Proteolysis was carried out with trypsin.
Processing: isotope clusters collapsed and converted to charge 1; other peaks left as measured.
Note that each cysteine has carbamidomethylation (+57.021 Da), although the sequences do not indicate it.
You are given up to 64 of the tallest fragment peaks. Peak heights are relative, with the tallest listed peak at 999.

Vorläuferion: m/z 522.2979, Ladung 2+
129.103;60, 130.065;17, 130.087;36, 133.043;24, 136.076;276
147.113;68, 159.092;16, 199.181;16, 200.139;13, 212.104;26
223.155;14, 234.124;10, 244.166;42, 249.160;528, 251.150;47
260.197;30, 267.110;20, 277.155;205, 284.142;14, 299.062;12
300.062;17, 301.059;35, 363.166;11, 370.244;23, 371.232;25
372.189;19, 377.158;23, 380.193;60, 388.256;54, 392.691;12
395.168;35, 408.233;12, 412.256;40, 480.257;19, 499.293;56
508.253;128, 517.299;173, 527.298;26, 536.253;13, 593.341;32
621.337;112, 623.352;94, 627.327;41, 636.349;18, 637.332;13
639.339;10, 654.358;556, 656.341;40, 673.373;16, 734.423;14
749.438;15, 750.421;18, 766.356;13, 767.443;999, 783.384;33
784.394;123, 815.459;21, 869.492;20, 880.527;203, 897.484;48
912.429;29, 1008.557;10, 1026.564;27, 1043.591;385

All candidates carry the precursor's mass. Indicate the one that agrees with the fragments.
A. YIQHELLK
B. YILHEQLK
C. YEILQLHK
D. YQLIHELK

YILHEQLK, listed as B.

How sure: very strong
Assignments: 129.10 [y1-H2O] | 130.09 [y1-NH3] | 136.08 [Imm-Y] | 147.11 [y1] | 223.16 [LH-CO internal] | 249.16 [a2] | 251.15 [LH internal] | 260.20 [y2] | 267.11 [HE internal] | 277.16 [b2] | 370.24 [y3-H2O] | 371.23 [y3-NH3] | 377.16 [HEQ-H2O internal] | 380.19 [LHE internal] | 388.26 [y3] | 395.17 [HEQ internal] | 499.29 [y4-H2O] | 508.25 [LHEQ internal] | 517.30 [y4] | 527.30 [b4] | 636.35 [y5-H2O] | 637.33 [y5-NH3] | 654.36 [y5] | 656.34 [b5] | 749.44 [y6-H2O] | 750.42 [y6-NH3] | 767.44 [y6] | 784.39 [b6] | 869.49 [a7] | 880.53 [y7] | 897.48 [b7] | 1043.59 [precursor]